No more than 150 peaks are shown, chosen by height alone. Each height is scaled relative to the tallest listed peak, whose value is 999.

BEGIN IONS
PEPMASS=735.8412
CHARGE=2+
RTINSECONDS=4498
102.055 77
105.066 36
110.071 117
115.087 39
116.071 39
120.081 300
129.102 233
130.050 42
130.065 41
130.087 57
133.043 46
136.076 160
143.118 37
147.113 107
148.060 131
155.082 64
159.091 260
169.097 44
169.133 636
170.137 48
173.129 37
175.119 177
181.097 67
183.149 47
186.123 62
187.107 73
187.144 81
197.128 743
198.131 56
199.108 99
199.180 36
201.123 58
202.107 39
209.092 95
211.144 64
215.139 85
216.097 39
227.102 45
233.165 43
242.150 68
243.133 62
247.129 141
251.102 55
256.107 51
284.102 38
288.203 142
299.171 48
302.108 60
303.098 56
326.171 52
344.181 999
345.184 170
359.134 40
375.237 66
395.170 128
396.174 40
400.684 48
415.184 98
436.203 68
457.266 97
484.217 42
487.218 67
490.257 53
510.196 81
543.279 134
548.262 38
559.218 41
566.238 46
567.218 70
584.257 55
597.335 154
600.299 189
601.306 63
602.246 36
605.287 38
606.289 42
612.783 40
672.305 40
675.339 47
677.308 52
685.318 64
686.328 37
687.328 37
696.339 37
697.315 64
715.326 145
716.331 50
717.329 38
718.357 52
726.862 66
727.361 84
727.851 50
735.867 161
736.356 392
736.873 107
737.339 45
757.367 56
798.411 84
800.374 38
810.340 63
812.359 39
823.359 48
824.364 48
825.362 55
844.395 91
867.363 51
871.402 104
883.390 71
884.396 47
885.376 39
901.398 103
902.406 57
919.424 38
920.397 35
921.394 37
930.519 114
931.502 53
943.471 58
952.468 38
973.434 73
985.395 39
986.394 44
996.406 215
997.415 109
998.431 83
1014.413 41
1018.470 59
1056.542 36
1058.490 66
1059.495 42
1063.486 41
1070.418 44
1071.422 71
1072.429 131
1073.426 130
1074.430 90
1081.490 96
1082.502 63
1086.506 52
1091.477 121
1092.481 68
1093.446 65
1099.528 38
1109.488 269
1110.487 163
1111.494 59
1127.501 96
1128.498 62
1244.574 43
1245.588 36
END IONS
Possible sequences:
- EPWDGKDGELPVE: 0.99
Modified residues: none
Mass error: +0.3 ppm
Bonds covered: 8 of 12
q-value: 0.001
What each peak is: y1+ (148.06) | y2+ (247.13) | y3+ (344.18) | y4+ (457.27) | y9+ (943.47) | y10+ (1058.49) | y11+ (1244.57) | b2+ (227.10) | b8+ (885.38) | b9+ (1014.41) | b10+ (1127.50) | b11++ (612.78) | y1-H2O+ (130.05) | y3-H2O+ (326.17) | b2-H2O+ (209.09) | b3-H2O+ (395.17) | b4-H2O+ (510.20) | b5-H2O+ (567.22) | b7-H2O+ (810.34) | b8-H2O+ (867.36) | b9-H2O+ (996.41) | b10-H2O+ (1109.49) | a1+ (102.06) | a2+ (199.11) | int(WDG) (359.13) | int(DGEL) (415.18) | immonium W (159.09) | y3+ 13C (345.18) | b3-H2O+ 13C (396.17) | b9-H2O+ 13C (997.42) | y10+ 13C (1059.50) | b10-H2O+ 13C (1110.49) | b10-H2O+ 13C2 (1111.49) | b10+ 13C (1128.50) | y11+ 13C (1245.59)

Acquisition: The specimen is from Mus musculus. Recorded for this sample: strain: C57BL/6; material: jejunum enterocytes. The peptides come from proteins digested with trypsin. The method of fragmentation was HCD.